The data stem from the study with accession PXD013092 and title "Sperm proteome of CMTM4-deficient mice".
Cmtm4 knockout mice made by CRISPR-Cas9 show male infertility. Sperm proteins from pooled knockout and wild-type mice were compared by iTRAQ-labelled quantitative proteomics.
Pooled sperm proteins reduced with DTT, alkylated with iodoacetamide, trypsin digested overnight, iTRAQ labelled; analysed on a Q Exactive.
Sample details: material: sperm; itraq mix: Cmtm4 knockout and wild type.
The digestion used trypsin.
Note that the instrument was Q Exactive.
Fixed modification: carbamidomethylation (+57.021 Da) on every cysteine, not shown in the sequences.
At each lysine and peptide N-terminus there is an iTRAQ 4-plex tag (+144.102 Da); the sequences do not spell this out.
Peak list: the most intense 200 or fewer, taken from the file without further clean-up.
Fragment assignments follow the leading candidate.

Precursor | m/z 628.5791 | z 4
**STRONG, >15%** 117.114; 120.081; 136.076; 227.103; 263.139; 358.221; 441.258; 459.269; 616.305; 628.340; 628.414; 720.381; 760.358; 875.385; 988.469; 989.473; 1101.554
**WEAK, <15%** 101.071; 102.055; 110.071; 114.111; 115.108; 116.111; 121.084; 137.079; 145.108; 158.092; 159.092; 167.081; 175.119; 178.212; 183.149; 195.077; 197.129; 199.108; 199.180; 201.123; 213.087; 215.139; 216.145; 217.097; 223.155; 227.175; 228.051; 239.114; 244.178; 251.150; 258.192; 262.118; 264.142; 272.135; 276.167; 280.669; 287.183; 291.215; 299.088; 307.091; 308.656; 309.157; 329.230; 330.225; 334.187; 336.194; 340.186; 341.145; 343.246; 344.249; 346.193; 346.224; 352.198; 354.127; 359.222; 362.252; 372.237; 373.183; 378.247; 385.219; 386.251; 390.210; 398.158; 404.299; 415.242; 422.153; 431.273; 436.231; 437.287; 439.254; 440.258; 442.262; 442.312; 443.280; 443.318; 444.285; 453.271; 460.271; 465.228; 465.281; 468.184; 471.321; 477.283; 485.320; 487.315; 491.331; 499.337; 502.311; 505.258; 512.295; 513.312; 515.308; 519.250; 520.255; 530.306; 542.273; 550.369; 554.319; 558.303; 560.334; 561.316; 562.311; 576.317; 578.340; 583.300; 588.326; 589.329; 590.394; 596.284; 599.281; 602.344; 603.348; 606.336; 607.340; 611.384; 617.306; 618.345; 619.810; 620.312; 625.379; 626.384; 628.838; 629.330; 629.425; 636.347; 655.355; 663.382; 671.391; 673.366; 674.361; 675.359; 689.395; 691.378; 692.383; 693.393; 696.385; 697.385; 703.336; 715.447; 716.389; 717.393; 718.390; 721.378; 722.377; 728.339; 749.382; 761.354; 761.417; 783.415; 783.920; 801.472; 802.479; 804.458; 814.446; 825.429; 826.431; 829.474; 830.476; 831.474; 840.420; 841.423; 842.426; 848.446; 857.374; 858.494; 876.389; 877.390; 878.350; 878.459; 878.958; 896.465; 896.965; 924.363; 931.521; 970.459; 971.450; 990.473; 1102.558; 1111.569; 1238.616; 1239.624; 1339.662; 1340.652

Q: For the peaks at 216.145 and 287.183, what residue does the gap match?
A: The peaks are 71.038 apart, matching alanine (A) with residue mass 71.037.

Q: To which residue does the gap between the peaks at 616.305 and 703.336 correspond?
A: For a gap of 87.031, the match is serine (S), with residue mass 87.032.

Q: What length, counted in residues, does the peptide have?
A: 22 residues long.

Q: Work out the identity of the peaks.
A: y1 (175.119), y2 (276.167), y3 (390.210), y4 (519.250), y5 (616.305), y5^2+ (308.656), y6 (703.336), y7 (760.358), y8 (875.385), y9 (988.469), y10 (1101.554), y11 (1238.616), y11^2+ (619.810), y12 (1339.662), y14^2+ (783.415), y16^2+ (896.465), b1 (216.145), b2 (287.183), b3 (358.221), b4 (459.269), b5 (606.336), b6 (720.381), y1-NH3 (158.092), y3-NH3 (373.183), y5-NH3 (599.281), y8-H2O (857.374), y9-H2O (970.459), y9-NH3 (971.450), y10-H2O^2+ (542.273), b4-H2O (441.258), b5-H2O (588.326), a3 (330.225), a4 (431.273), a5 (578.340), a6 (692.383), int IT-H2O (197.129), int PE-CO (199.108), int LI-CO (199.180), int IT (215.139), int HI-CO (223.155), int PE (227.103), int LI (227.175), int TH (239.114), int HI (251.150), int FN (262.118), int ITH-H2O (334.187), int PEL (340.186), int NPE (341.145), int ITH (352.198), int PELI (453.271), int LITH (465.281), int PELIT (554.319), int PELITH (691.378), imm E (102.055), imm H (110.071), imm F (120.081), intact tag (145.108), reporter (114.111), reporter (115.108), reporter (116.111), reporter (117.114), imm F M+1 (121.084), y5^2+ M+1 (309.157), b3 M+1 (359.222), b4-H2O M+1 (442.262), b4 M+1 (460.271), y4 M+1 (520.255), b5-H2O M+1 (589.329), b5 M+1 (607.340), y5 M+1 (617.306), y11^2+ M+1 (620.312), b6 M+1 (721.378), b6 M+2 (722.377), y14^2+ M+1 (783.920), y8 M+1 (876.389), y8 M+2 (877.390), y16^2+ M+1 (896.965), y9 M+1 (989.473), y9 M+2 (990.473), y10 M+1 (1102.558), y11 M+1 (1239.624)

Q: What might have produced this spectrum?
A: AAATFNPELITHILDGSPENTR, 99%